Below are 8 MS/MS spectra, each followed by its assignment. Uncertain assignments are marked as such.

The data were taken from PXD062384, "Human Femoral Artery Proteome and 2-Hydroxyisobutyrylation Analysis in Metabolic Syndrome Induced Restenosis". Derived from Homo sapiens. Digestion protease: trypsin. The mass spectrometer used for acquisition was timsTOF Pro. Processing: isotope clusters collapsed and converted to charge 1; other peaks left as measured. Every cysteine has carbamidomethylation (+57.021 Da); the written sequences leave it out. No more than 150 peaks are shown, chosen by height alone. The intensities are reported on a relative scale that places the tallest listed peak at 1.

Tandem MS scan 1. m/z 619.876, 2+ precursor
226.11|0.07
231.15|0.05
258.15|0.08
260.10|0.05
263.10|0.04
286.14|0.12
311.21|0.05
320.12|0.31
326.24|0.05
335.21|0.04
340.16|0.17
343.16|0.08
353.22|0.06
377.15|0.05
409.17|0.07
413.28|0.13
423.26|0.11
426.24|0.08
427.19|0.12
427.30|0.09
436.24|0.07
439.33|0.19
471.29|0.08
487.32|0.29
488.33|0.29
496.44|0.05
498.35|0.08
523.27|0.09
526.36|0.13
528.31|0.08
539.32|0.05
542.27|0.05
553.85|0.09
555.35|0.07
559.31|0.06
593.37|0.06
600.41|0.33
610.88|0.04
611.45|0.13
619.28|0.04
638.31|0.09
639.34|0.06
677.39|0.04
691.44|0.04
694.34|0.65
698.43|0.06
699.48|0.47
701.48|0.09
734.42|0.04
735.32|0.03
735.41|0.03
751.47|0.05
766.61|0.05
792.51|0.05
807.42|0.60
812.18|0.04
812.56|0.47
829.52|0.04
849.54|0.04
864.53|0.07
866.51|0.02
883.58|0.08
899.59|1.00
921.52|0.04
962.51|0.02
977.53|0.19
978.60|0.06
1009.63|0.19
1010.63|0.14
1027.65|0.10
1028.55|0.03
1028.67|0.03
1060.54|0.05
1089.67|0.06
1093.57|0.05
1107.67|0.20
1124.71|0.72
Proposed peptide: GGPQSLVILLNK [0.99]
Formula: C56H99N15O16 | Share of listed intensity explained: 47% | Backbone bonds with an ion: 8 of 11
Fragment assignments: 487.32 y(4), 600.41 y(5), 699.48 y(6), 812.56 y(7), 899.59 y(8), 1027.65 y(9), 1124.71 y(10), 340.16 b(4), 427.19 b(5), 639.34 b(7), 978.60 b(10), 1009.63 y(9)-H2O, 1107.67 y(10)-NH3, 553.85 y(10)-H2O++, 734.42 b(8)-H2O, 735.41 b(8)-NH3, 610.88 parent-H2O++, 413.28 SLVI internal, 426.24 PQSL internal, 439.33 LVIL internal

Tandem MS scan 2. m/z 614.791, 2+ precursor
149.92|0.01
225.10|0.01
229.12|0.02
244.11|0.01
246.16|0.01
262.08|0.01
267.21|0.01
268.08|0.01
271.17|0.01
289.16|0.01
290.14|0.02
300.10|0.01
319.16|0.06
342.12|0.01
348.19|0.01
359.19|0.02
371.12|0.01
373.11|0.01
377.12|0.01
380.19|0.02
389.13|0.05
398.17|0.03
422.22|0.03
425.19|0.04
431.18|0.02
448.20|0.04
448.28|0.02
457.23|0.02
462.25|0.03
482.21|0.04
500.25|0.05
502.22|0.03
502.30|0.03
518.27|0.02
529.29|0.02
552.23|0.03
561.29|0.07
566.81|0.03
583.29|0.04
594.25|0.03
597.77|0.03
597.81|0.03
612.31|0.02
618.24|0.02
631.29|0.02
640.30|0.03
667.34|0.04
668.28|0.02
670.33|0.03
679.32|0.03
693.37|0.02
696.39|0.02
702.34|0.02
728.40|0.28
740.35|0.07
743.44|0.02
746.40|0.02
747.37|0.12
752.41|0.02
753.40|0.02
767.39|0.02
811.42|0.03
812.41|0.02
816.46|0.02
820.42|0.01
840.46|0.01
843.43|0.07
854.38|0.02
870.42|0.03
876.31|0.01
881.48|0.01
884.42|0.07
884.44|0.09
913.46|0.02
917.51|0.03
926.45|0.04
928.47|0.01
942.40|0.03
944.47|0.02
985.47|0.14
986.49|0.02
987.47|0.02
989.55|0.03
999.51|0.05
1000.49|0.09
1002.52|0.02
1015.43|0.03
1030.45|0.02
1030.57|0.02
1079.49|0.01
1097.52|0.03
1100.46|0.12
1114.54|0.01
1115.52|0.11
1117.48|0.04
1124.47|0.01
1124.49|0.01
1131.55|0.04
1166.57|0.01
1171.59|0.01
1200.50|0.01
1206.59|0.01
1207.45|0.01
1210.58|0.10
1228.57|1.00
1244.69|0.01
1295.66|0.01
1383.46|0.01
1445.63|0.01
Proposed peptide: GWTHWIEGDK [0.90]
Formula: C57H77N15O16 | Share of listed intensity explained: 37% | Backbone bonds with an ion: 6 of 9
Fragment assignments: 319.16 y(3), 448.20 y(4), 561.29 y(5), 747.37 y(6), 884.42 y(7), 985.47 y(8), 244.11 b(2), 482.21 b(4), 668.28 b(5), 431.18 y(4)-NH3, 640.30 a(5), 1228.57 parent

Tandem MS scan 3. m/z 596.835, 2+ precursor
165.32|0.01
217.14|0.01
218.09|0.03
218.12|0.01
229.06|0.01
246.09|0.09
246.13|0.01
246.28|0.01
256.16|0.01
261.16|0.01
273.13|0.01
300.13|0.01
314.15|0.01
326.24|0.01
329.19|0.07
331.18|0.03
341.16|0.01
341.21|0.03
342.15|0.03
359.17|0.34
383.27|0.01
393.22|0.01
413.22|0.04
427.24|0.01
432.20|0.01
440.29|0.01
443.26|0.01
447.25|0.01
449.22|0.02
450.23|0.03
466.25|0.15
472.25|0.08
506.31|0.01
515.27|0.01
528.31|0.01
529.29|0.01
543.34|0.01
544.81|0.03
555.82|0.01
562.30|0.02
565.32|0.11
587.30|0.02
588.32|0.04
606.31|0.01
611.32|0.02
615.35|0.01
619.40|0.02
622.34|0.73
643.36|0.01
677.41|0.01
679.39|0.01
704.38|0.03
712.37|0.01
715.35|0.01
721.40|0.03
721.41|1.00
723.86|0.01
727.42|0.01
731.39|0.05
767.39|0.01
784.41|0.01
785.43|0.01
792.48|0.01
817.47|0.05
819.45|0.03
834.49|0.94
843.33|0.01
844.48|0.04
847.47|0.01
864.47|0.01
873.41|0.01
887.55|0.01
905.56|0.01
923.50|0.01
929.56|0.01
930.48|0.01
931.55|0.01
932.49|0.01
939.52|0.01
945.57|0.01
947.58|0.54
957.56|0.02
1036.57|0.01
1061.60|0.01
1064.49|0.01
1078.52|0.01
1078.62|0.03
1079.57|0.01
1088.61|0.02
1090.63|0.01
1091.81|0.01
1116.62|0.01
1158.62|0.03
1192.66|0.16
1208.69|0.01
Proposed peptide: MNILFLQWK [0.60] / anything else [0.40]
Fragment assignments: 721.40 y(5), 834.49 y(6), 947.58 y(7), 1061.60 y(8), 246.09 b(2), 359.17 b(3), 472.25 b(4), 704.38 y(5)-NH3, 817.47 y(6)-NH3, 229.06 b(2)-NH3, 341.16 b(3)-H2O, 342.15 b(3)-NH3, 218.09 a(2), 331.18 a(3), 588.32 parent-NH3++, 261.16 LF internal

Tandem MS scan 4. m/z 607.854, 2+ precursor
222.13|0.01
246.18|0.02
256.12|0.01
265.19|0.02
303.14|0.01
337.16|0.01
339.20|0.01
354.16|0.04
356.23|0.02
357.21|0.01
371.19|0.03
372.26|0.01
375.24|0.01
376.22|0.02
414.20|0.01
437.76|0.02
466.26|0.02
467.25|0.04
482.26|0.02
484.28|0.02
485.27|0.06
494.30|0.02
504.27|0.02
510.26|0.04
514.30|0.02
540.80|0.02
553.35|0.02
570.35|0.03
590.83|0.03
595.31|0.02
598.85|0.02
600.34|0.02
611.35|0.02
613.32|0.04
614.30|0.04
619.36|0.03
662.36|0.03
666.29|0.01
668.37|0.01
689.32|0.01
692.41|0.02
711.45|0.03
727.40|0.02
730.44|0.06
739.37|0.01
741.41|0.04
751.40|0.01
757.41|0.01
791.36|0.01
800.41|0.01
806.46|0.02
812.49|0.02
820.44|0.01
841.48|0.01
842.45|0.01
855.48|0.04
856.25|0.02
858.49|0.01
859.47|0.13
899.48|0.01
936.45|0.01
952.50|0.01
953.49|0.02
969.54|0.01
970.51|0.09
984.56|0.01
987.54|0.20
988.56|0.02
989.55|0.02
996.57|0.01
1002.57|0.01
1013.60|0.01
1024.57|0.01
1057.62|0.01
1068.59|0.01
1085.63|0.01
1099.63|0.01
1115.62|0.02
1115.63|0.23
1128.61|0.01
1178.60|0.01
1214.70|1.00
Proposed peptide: VKQELLEEVK [0.99]
Formula: C54H95N13O18 | Share of listed intensity explained: 65% | Backbone bonds with an ion: 7 of 9
Fragment assignments: 246.18 y(2), 504.27 y(4), 730.44 y(6), 859.47 y(7), 987.54 y(8), 1115.63 y(9), 356.23 b(3), 485.27 b(4), 711.45 b(6), 969.54 b(8), 1068.59 b(9), 357.21 y(3)-H2O, 841.48 y(7)-H2O, 842.45 y(7)-NH3, 970.51 y(8)-NH3, 339.20 b(3)-NH3, 952.50 b(8)-NH3, 598.85 parent-H2O++, 1214.70 parent, 371.19 QEL internal, 484.28 QELL internal

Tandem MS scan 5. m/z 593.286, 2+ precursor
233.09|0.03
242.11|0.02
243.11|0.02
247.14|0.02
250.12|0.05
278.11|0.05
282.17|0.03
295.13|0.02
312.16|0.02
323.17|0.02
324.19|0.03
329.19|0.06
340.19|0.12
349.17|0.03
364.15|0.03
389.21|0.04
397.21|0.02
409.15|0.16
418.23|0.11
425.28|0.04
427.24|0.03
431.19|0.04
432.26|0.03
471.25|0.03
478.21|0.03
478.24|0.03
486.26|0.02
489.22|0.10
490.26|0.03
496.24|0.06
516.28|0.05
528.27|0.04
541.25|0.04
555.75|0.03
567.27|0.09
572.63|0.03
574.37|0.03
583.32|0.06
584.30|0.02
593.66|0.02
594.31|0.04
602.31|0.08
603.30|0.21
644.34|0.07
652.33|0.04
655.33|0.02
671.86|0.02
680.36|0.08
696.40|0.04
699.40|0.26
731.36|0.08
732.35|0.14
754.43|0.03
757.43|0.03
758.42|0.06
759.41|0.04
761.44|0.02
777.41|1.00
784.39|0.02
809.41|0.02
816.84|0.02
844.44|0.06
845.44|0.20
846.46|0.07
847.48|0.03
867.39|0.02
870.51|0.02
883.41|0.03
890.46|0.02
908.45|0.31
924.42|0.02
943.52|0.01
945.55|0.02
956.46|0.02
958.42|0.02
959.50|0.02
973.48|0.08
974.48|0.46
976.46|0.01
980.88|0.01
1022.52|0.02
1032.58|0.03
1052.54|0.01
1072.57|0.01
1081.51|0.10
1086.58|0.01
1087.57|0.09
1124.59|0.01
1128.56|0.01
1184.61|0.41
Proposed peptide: NYMPLAFSDK [0.99]
Formula: C54H80N12O16S | Share of listed intensity explained: 32% | Backbone bonds with an ion: 7 of 9
Fragment assignments: 349.17 y(3), 496.24 y(4), 567.27 y(5), 680.36 y(6), 777.41 y(7), 389.21 y(7)++, 908.45 y(8), 278.11 b(2), 409.15 b(3), 924.42 b(8), 478.24 y(4)-H2O, 759.41 y(7)-H2O, 250.12 a(2)

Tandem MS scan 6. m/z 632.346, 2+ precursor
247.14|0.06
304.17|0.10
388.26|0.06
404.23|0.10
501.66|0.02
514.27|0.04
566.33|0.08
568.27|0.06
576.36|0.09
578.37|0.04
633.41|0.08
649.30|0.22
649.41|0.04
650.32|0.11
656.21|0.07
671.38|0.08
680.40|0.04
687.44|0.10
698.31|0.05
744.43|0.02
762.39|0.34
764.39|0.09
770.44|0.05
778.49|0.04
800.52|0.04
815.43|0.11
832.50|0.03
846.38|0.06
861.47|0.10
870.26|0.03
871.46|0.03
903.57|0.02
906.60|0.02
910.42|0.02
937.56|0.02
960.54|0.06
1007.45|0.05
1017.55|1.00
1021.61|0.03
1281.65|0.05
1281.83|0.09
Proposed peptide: FVGVVLCNSLR [0.99]
Formula: C56H94N16O15S | Share of listed intensity explained: 51% | Backbone bonds with an ion: 5 of 10
Fragment assignments: 649.30 y(5), 762.39 y(6), 861.47 y(7), 960.54 y(8), 1017.55 y(9), 247.14 b(2), 304.17 b(3), 871.46 b(8)-H2O

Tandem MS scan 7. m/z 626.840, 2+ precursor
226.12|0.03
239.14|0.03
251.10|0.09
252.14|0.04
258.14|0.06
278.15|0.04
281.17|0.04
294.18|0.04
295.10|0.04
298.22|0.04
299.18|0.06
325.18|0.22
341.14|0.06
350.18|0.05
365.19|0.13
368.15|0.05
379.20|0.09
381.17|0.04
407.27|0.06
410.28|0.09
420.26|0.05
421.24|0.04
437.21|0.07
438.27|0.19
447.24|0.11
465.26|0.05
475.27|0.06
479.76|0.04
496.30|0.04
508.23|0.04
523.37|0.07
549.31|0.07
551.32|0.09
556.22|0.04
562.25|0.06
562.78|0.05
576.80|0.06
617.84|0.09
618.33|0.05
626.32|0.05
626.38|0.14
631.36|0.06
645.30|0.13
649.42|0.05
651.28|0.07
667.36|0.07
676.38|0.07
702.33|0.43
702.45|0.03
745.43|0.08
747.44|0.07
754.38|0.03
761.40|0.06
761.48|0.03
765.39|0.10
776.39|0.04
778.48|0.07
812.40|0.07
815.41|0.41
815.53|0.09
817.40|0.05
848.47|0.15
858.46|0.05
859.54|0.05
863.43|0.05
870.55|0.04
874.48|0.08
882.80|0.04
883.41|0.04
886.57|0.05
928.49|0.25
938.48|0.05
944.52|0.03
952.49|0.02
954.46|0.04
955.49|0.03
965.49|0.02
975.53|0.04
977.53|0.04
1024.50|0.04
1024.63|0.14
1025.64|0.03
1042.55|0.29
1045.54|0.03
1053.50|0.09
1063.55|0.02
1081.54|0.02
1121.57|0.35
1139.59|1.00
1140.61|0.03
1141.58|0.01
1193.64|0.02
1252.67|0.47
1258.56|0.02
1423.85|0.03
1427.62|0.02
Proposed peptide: LPNLLGHETMK [0.99]
Formula: C55H93N15O16S | Share of listed intensity explained: 53% | Backbone bonds with an ion: 9 of 10
Fragment assignments: 278.15 y(2), 379.20 y(3), 508.23 y(4), 645.30 y(5), 702.33 y(6), 815.41 y(7), 928.49 y(8), 1042.55 y(9), 1139.59 y(10), 325.18 b(3), 438.27 b(4), 745.43 b(7), 874.48 b(8), 975.53 b(9), 1121.57 y(10)-H2O, 420.26 b(4)-H2O, 421.24 b(4)-NH3, 410.28 a(4), 617.84 parent-H2O++, 618.33 parent-NH3++, 1252.67 parent, 437.21 LGHE internal

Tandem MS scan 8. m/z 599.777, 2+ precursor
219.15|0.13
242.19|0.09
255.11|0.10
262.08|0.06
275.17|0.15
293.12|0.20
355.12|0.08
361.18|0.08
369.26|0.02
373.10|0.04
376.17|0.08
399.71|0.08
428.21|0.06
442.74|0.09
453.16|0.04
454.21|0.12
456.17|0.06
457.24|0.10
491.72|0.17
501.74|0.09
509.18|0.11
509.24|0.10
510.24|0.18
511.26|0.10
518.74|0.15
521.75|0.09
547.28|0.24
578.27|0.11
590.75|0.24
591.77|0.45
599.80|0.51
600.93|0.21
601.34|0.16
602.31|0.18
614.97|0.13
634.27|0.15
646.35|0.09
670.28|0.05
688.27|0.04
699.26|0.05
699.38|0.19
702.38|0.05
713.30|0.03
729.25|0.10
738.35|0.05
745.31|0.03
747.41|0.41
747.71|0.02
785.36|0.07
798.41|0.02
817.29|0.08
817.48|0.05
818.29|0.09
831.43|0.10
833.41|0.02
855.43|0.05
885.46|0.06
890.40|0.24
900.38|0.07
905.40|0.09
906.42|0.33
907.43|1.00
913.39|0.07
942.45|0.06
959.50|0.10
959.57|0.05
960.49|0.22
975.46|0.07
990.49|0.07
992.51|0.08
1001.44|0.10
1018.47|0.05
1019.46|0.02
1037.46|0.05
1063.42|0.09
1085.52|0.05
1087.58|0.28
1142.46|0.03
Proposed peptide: YQCTVSNAAGK [0.99]
Formula: C49H79N15O18S | Share of listed intensity explained: 26% | Backbone bonds with an ion: 5 of 10
Fragment assignments: 275.17 y(3), 547.28 y(6), 646.35 y(7), 747.41 y(8), 907.43 y(9), 454.21 y(9)++, 890.40 y(9)-NH3, 1018.47 y(10)-NH3, 509.24 y(10)-H2O++, 634.27 b(5)-H2O